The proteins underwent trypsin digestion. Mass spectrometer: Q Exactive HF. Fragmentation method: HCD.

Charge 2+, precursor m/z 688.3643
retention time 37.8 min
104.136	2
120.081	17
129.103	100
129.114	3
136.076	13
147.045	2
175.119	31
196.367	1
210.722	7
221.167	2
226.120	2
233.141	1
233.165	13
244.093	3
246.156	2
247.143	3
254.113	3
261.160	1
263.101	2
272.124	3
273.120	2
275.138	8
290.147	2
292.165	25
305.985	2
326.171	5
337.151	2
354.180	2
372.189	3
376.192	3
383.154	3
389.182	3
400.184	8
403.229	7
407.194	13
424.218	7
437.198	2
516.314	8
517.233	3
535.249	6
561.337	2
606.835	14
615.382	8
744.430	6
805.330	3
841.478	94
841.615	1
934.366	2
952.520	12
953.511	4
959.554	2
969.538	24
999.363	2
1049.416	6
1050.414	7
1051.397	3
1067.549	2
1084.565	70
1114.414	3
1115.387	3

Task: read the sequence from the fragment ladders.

The precursor ion at m/z 688.3643 carries charge 2+, so its neutral mass is 1374.714 Da.

y-ion ladder, read starting at the C-terminus, from H2O plus a proton (19.018):
y1 175.119: +156.101 = R
y2 290.147: +115.028 = D
y3 403.229: +113.082 = L/I
y4 516.314: +113.085 = L/I
y5 615.382: +99.068 = V
y6 744.430: +129.048 = E
y7 841.478: +97.048 = P
y8 969.538: +128.060 = Q
y9 1084.565: +115.027 = D
Step from the last y ion to MH+: 291.16 = a gap (could be K + Y, in either order)

Here is the b series, read from the N-terminus and starting from a proton (1.007):
b2 292.165: +291.158 = a gap (could be K + Y, in either order)
b3 407.194: +115.029 = D
b4 535.249: +128.055 = Q

Reading, N- to C-terminus: <291.158>DQPEVLLDR (unresolved stretches are given as masses). L stands for leucine or isoleucine, which have the same mass.

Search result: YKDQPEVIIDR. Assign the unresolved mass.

YK accounts for the 291.158 gap (calc. 291.158).
Whole peptide: calculated 1374.714 Da, measured 1374.714.

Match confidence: 99%
What each peak is: 175.119 -> y1; 290.147 -> y2; 403.229 -> y3; 516.314 -> y4; 615.382 -> y5; 744.430 -> y6; 841.478 -> y7; 969.538 -> y8; 1084.565 -> y9; 606.835 -> y10 2+; 292.165 -> b2; 407.194 -> b3; 535.249 -> b4; 273.120 -> y2-NH3; 952.520 -> y8-NH3; 275.138 -> b2-NH3; 389.182 -> b3-H2O; 226.120 -> QP internal; 244.093 -> DQ internal; 326.171 -> PEV internal; 372.189 -> KDQ internal; 129.114 -> immonium R; 136.076 -> immonium Y